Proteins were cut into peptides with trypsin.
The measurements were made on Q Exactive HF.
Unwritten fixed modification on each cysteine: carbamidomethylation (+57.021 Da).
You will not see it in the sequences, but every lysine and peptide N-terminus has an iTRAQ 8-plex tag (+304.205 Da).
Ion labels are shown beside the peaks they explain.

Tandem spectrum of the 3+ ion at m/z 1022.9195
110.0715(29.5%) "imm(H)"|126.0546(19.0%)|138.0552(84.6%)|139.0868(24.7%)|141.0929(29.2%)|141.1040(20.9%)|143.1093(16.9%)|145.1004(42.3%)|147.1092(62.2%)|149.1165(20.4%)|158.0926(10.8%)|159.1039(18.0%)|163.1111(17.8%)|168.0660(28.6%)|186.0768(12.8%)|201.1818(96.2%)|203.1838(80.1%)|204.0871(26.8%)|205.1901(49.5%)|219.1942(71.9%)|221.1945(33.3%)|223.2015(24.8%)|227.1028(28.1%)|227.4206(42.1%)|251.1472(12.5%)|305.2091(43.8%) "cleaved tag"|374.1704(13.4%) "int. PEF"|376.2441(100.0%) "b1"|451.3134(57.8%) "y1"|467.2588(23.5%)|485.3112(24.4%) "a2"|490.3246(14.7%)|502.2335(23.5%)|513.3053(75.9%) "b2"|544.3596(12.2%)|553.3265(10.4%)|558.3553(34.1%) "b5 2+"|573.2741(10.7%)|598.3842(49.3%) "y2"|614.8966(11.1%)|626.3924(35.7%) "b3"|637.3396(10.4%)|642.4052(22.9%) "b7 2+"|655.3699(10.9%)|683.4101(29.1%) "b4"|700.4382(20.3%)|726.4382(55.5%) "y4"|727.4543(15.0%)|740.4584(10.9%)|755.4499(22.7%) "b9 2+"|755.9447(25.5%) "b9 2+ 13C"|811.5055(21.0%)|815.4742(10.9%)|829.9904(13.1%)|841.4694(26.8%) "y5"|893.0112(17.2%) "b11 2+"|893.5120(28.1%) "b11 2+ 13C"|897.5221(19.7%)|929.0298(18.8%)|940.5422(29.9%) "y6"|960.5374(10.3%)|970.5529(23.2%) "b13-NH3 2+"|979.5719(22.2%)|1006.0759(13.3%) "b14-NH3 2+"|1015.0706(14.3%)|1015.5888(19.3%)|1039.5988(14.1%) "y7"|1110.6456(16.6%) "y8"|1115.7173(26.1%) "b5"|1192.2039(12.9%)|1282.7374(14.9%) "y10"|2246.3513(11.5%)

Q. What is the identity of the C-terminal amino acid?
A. K, lysine.

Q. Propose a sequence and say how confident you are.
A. AHLGKPAPEFQATAVVDGAFK
Confidence in the match: 0.99